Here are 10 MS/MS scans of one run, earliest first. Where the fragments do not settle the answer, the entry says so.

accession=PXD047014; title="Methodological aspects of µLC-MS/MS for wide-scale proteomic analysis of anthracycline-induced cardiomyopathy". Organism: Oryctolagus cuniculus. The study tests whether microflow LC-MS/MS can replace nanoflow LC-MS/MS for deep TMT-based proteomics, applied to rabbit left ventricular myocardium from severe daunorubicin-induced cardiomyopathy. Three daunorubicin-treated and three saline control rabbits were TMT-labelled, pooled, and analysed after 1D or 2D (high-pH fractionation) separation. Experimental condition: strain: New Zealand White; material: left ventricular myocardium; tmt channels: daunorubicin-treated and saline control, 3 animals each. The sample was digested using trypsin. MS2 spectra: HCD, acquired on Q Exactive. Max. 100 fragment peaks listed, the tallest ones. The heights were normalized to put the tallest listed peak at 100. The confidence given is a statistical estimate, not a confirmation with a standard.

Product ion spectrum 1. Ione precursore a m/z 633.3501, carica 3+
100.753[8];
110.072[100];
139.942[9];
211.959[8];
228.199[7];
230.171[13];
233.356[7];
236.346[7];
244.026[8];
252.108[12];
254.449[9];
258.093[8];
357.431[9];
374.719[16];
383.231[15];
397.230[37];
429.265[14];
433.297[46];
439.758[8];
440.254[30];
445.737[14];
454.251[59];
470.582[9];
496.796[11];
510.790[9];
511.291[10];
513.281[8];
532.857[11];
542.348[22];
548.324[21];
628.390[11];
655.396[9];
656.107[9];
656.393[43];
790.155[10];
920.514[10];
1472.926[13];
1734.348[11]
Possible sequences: {"(+229.16)-AQINHNIAMQN(+0.98)GK(+229.16)": "90%"}
Error: +2.1 ppm
Intensity explained: 60%
Bonds covered: 8 of 12
Labelled peaks:
* 110.072 = immonium H
* 454.251 = b6++
* 433.297 = y2+
* 656.393 = b4+
* 397.230 = b5++
* 542.348 = b3+
* 548.324 = y3+
* 429.265 = b2+
* 445.737 = b6-NH3++
* 230.171 = cleaved tag
* 252.108 = int. NH
* 511.291 = b7++ isotope
* 510.790 = b7++

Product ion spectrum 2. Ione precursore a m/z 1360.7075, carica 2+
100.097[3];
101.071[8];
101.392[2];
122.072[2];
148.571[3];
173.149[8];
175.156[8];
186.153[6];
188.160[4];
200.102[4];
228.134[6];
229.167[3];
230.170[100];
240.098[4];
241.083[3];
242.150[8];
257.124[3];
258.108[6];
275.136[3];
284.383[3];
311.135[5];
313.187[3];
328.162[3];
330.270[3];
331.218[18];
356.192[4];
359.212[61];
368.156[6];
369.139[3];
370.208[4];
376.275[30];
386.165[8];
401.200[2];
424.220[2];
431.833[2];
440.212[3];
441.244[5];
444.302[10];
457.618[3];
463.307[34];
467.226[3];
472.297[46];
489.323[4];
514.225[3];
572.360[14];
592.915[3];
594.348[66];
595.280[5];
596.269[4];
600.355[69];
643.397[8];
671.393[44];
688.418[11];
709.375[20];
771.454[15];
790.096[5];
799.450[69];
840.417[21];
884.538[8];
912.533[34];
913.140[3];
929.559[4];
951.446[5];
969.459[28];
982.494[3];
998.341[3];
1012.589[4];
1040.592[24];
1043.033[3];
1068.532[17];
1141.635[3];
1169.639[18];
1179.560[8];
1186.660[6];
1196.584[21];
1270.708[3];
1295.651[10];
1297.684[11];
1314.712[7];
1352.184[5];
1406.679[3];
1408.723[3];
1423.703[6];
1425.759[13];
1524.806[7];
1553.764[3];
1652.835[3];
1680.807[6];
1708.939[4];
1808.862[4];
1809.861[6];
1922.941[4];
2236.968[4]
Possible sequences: {"(+229.16)-ELQAQLQEQQVQVEMDMSK(+229.16)": "99%"}
Error: +2.9 ppm
Intensity explained: 85%
Bonds covered: 18 of 18
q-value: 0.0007
Labelled peaks:
* 230.170 = cleaved tag
* 600.355 = b3+
* 799.450 = b5+
* 594.348 = y3+
* 359.212 = b1+
* 472.297 = b2+
* 671.393 = b4+
* 463.307 = y2+
* 912.533 = b6+
* 376.275 = y1+
* 969.459 = y6+
* 1040.592 = b7+
* 1196.584 = y8+
* 840.417 = y5+
* 709.375 = y4+
* 1169.639 = b8+
* 331.218 = a1+
* 1068.532 = y7+
* 771.454 = a5+
* 572.360 = a3+
* 1425.759 = b10+
* 1297.684 = b9+
* 1295.651 = y9+
* 444.302 = a2+
* 643.397 = a4+
* 1179.560 = y8-NH3+
* 386.165 = int. QEQ
* 101.071 = immonium Q
* 242.150 = int. LQ
* 884.538 = a6+
* 1423.703 = y10+
* 1680.807 = y12+
* 368.156 = int. QEQ-H2O
* 1809.861 = y13+ isotope
* 228.134 = int. QV
* 258.108 = int. QE
* 1352.184 = precursor-NH3++
* 441.244 = int. LQAQ
* 951.446 = y6-H2O+
* 240.098 = int. QE-H2O
* 1808.862 = y13+
* 200.102 = int. QA
* 356.192 = int. QQV
* 370.208 = int. QLQ
* 1408.723 = b10-NH3+
* 313.187 = int. LQA
* 1141.635 = a8+
* 1406.679 = y10-NH3+
* 514.225 = int. QEQQ
* 328.162 = int. QAQ
* 257.124 = int. QQ

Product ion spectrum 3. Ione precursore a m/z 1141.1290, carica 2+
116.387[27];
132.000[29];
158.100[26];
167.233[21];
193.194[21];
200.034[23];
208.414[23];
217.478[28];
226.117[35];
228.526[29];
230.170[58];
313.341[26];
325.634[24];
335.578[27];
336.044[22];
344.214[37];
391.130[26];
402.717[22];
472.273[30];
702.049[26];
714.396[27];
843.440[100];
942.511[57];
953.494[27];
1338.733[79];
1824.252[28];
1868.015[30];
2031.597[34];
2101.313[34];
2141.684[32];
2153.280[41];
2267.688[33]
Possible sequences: {"(+229.16)-NQLEEVPSALPQSLEQLR as its M+1 isotope": "90%"}
Intensity explained: 38%
Bonds covered: 5 of 17
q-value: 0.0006
Labelled peaks:
* 843.440 = b5+
* 1338.733 = y12+
* 230.170 = cleaved tag
* 942.511 = b6+
* 344.214 = b1+
* 472.273 = b2+
* 714.396 = b4+
* 953.494 = y8-NH3+

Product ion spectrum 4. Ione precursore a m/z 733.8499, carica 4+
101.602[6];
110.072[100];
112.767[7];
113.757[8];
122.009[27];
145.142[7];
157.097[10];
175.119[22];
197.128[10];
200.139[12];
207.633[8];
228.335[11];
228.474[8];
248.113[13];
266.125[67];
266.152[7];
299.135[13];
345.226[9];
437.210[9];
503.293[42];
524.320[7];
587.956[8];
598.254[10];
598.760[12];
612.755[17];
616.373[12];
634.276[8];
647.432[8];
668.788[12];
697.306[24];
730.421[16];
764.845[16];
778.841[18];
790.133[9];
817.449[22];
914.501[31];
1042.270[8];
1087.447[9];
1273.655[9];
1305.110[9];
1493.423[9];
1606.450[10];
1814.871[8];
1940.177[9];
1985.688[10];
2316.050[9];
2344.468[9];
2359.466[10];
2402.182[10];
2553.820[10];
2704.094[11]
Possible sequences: {"AGHPFM(+15.99)WNEHLGYVLTC(+45.99)PSNLGTGLR": "45%", "AGHPFMW(+15.99)NEHLGYVLTC(+45.99)PSNLGTGLR": "20%", "AGHP(+15.99)FMWNEHLGYVLTC(+45.99)PSNLGTGLR": "15%", "AGHPFMWNEH(+15.99)LGYVLTC(+45.99)PSNLGTGLR": "10%"}
The site of the modification is ambiguous.
Labelled peaks under the best match:
* 110.072 = immonium H
* 266.125 = b3+
* 503.293 = y5+
* 914.501 = y9+
* 697.306 = b12++
* 817.449 = y8+
* 175.119 = y1+
* 778.841 = b13++
* 730.421 = y7+
* 248.113 = b3-H2O+
* 299.135 = int. PSN
* 668.788 = b11++
* 616.373 = y6+
* 345.226 = y3+

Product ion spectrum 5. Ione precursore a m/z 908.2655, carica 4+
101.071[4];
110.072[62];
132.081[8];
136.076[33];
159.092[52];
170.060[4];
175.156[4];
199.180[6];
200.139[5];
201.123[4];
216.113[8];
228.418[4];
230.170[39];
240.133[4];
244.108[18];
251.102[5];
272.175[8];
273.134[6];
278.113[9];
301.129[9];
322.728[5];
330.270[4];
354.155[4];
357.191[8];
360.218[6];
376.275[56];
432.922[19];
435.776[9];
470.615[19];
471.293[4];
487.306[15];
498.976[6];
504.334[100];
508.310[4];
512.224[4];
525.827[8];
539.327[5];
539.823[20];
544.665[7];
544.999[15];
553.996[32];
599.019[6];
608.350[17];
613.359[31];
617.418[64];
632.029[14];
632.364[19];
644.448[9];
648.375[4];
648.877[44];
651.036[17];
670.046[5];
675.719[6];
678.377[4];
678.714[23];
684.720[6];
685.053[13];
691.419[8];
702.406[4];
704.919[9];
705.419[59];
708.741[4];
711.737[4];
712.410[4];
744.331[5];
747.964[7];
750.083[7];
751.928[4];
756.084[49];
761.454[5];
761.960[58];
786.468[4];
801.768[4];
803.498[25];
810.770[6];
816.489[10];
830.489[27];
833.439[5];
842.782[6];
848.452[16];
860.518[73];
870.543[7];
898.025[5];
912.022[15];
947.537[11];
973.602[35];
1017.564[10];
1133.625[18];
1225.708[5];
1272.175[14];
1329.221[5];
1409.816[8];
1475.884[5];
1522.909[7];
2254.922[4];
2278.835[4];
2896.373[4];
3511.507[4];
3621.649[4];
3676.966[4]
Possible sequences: {"(+229.16)-GK(+229.16)PEAHFALIHYAGTVDYNILGWLQK(+229.16) as its M+1 isotope": "99%"}
Intensity explained: 81%
Bonds covered: 21 of 25
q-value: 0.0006
Labelled peaks:
* 504.334 = y2+
* 860.518 = y5+
* 617.418 = y3+
* 110.072 = immonium H
* 705.419 = b9++
* 761.960 = b10++
* 376.275 = y1+
* 159.092 = immonium W
* 756.084 = b17+++
* 648.877 = b8++
* 230.170 = cleaved tag
* 973.602 = y6+
* 136.076 = immonium Y
* 553.996 = b11+++
* 613.359 = b7++
* 830.489 = b11++
* 803.498 = y4+
* 539.823 = b6++
* 470.615 = b9+++
* 632.364 = b13+++ isotope
* 432.922 = b8+++
* 244.108 = int. GW
* 1133.625 = b17++
* 608.350 = b12+++
* 651.036 = b14+++
* 848.452 = b19+++
* 487.306 = y6++
* 912.022 = b12++
* 632.029 = b13+++
* 1272.175 = b19++
* 685.053 = b15+++ isotope
* 947.537 = b13++
* 1017.564 = b15-H2O++
* 301.129 = int. HY
* 278.113 = int. YN
* 435.776 = b4++
* 644.448 = b2+
* 216.113 = int. GW-CO
* 357.191 = int. LGW
* 870.543 = b4+
* 1522.909 = b10+
* 273.134 = int. HY-CO
* 360.218 = b6+++
* 684.720 = b15+++
* 1225.708 = b7+
* 322.728 = b2++
* 786.468 = y4-NH3+
* 508.310 = b10+++
* 201.123 = int. TV
* 471.293 = b5++
* 101.071 = immonium Q

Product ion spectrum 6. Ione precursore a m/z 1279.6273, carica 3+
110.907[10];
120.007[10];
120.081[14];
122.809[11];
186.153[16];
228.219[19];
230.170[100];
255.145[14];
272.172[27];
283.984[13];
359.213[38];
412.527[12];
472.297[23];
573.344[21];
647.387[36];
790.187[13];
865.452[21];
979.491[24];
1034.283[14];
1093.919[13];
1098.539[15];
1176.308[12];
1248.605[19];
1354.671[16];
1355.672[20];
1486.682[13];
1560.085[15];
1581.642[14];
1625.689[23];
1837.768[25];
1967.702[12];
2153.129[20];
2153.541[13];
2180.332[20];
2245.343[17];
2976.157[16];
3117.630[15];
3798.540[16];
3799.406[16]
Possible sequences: {"(+229.16)-ELTYENFVEWTK(+229.16)PDMMDEEEVDVYLPR as its M+1 isotope": "90%"}
Intensity explained: 48%
Bonds covered: 9 of 26
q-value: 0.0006
Labelled peaks:
* 230.170 = cleaved tag
* 359.213 = b1+
* 647.387 = y5+
* 272.172 = y2+
* 979.491 = b6+
* 472.297 = b2+
* 573.344 = b3+
* 865.452 = b5+
* 1355.672 = b9+ isotope
* 1248.605 = y10+
* 1354.671 = b9+
* 255.145 = y2-NH3+
* 120.081 = immonium F

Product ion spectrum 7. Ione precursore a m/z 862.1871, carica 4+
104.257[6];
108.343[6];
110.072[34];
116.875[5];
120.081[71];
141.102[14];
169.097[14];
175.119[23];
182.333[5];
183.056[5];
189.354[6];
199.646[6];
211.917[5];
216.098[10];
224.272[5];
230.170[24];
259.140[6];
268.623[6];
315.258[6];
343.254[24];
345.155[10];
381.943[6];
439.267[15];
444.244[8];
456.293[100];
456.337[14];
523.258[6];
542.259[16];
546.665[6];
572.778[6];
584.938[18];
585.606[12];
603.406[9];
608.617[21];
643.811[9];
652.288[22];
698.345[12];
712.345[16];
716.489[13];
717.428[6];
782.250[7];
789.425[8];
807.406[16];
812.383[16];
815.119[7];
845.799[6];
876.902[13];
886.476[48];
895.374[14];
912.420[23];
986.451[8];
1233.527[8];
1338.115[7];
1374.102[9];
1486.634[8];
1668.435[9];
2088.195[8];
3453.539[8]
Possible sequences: {"(+229.16)-GYLEDEHAAAHAEEAFFNTILPAFDPALR as its M+1 isotope": "90%"}
Intensity explained: 60%
Bonds covered: 11 of 28
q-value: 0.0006
Labelled peaks:
* 456.293 = y4+
* 120.081 = immonium F
* 886.476 = y8+
* 110.072 = immonium H
* 230.170 = cleaved tag
* 175.119 = y1+
* 912.420 = b15++
* 608.617 = b15+++
* 584.938 = b14+++
* 807.406 = b5+
* 712.345 = b11++
* 812.383 = b13++
* 439.267 = y4-NH3+
* 141.102 = int. PA-CO
* 169.097 = int. PA
* 876.902 = b14++
* 216.098 = int. NT
* 643.811 = b10++
* 789.425 = y7+
* 572.778 = b8++

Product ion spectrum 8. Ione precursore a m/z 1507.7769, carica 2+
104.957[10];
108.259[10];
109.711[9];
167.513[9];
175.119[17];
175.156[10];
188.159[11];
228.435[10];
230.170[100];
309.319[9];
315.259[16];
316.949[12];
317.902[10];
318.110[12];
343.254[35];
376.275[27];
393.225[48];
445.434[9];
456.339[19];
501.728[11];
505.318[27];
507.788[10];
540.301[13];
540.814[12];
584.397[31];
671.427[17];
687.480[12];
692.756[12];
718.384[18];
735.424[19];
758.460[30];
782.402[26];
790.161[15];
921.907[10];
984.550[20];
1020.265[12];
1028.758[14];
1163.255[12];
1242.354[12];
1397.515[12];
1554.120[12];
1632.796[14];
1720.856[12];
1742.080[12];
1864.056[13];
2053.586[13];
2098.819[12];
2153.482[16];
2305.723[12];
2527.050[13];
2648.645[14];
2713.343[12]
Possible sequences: {"(+229.16)-ILQSSPEIGYDAMLGDFVNMVEK(+229.16)": "90%"}
Error: -5.1 ppm
Intensity explained: 40%
Bonds covered: 9 of 22
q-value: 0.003
Labelled peaks:
* 230.170 = cleaved tag
* 343.254 = b1+
* 584.397 = b3+
* 758.460 = b5+
* 505.318 = y2+
* 376.275 = y1+
* 984.550 = b7+
* 456.339 = b2+
* 735.424 = y4+
* 671.427 = b4+
* 315.259 = a1+
* 318.110 = int. DAM

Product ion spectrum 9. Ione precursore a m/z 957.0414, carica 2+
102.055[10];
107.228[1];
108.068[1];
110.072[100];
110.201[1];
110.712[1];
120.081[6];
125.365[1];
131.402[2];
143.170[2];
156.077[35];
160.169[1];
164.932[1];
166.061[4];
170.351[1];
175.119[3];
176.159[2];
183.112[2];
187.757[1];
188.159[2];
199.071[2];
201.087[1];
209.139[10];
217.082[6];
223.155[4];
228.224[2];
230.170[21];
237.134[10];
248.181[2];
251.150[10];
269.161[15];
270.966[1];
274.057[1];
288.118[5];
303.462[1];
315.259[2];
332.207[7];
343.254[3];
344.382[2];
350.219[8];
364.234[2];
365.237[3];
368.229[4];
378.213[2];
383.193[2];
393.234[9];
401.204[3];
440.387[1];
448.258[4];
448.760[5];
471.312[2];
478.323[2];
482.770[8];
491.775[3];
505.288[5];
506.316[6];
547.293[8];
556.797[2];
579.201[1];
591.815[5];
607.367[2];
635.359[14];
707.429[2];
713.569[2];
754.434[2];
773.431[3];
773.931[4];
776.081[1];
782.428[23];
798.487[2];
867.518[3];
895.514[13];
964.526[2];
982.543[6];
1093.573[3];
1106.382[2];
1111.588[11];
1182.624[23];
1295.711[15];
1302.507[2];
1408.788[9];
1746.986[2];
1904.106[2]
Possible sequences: {"(+229.16)-YLEFISEAIIHVLH": "99%"}
Error: +1.1 ppm
Intensity explained: 79%
Bonds covered: 13 of 13
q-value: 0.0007
Specificity: one end was not made by the enzyme
Labelled peaks:
* 110.072 = immonium H
* 156.077 = y1+
* 782.428 = b4+
* 1182.624 = b8+
* 230.170 = cleaved tag
* 1295.711 = b9+
* 269.161 = y2+
* 635.359 = b3+
* 895.514 = b5+
* 1111.588 = b7+
* 102.055 = immonium E
* 209.139 = int. HV-CO
* 237.134 = int. HV
* 251.150 = y2-H2O+
* 393.234 = b1+
* 1408.788 = b10+
* 350.219 = y3-H2O+
* 217.082 = int. SE
* 506.316 = b2+
* 982.543 = b6+
* 120.081 = immonium F
* 505.288 = y4+
* 288.118 = int. SEA
* 368.229 = y3+
* 773.931 = b11++ isotope
* 1093.573 = b7-H2O+
* 401.204 = int. ISEA
* 773.431 = b11++
* 867.518 = a5+
* 365.237 = a1+
* 478.323 = a2+
* 364.234 = int. IIH
* 607.367 = a3+
* 964.526 = b6-H2O+
* 754.434 = a4+
* 199.071 = int. SE-H2O
* 201.087 = int. EA

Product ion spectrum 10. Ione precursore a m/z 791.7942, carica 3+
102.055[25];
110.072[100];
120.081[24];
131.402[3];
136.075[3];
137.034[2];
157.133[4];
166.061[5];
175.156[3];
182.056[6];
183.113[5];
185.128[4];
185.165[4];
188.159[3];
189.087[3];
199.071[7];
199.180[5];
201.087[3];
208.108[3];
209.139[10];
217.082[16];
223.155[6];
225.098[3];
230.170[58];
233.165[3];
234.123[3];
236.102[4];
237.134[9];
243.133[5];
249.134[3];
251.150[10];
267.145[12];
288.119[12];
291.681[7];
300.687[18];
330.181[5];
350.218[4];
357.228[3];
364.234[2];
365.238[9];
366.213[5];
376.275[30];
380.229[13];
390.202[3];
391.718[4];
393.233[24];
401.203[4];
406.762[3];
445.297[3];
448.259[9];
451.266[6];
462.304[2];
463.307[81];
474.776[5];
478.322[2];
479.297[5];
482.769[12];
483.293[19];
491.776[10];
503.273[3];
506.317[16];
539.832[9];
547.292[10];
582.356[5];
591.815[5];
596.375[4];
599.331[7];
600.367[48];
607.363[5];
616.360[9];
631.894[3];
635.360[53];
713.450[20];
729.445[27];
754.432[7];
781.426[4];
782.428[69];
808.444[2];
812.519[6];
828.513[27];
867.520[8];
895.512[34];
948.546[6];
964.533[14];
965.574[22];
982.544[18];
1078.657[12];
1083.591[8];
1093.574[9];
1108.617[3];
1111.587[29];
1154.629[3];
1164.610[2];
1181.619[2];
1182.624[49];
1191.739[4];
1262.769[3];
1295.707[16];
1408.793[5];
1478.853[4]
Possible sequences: {"(+229.16)-YLEFISEAIIH(+15.99)VLHSK(+229.16)": "90%"}
Error: +4.1 ppm
Intensity explained: 83%
Bonds covered: 15 of 15
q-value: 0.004
Labelled peaks:
* 110.072 = immonium H
* 463.307 = y2+
* 782.428 = b4+
* 230.170 = cleaved tag
* 635.360 = b3+
* 1182.624 = b8+
* 600.367 = y3+
* 895.512 = b5+
* 376.275 = y1+
* 1111.587 = b7+
* 102.055 = immonium E
* 120.081 = immonium F
* 393.233 = b1+
* 965.574 = y6+
* 713.450 = y4+
* 483.293 = y6++
* 300.687 = y3++
* 982.544 = b6+
* 1295.707 = b9+
* 217.082 = int. SE
* 506.317 = b2+
* 964.533 = b6-H2O+
* 380.229 = int. IIH(+15.99)
* 288.119 = int. SEA
* 1078.657 = y7+
* 267.145 = int. IH(+15.99)
* 251.150 = int. LH
* 365.238 = a1+
* 539.832 = y7++
* 1093.574 = b7-H2O+
* 867.520 = a5+
* 1083.591 = a7+
* 754.432 = a4+
* 199.071 = int. SE-H2O
* 291.681 = y3-H2O++
* 223.155 = y2-H2O++
* 451.266 = int. AIIH(+15.99)
* 948.546 = y6-NH3+
* 812.519 = y5+
* 474.776 = y6-NH3++
* 366.213 = int. IH(+15.99)V
* 479.297 = int. IIH(+15.99)V
* 243.133 = int. LE
* 607.363 = a3+
* 1408.793 = b10+
* 582.356 = y3-H2O+
* 157.133 = int. AI-CO
* 401.203 = int. ISEA
* 185.128 = int. AI
* 350.218 = int. VLH
* 596.375 = y8++
* 1191.739 = y8+
* 781.426 = b11++
* 1478.853 = y11+
* 136.075 = immonium Y
* 225.098 = int. HS
* 1154.629 = a8+
* 201.087 = int. EA
* 406.762 = y5++
* 357.228 = y4++
* 631.894 = y9++
* 189.087 = int. SE-CO
* 445.297 = y2-H2O+
* 390.202 = int. LEF
* 503.273 = int. H(+15.99)VLH
* 1262.769 = y9+
* 1164.610 = b8-H2O+
* 478.322 = a2+